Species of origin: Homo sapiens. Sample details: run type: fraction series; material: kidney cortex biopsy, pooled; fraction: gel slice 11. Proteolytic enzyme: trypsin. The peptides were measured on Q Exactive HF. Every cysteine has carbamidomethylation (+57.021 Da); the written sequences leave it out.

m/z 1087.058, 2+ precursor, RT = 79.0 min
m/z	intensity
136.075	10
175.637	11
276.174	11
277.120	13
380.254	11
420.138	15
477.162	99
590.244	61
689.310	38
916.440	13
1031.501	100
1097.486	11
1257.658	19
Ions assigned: y10 1031.501; b4 477.162; b5 590.244; b6 689.310; y12 1257.658; b3 420.138; b8 916.440; a2 277.120
Candidates, best first:
* (+42.01)-DFDGLVQVIIPQDESAASVK, 40%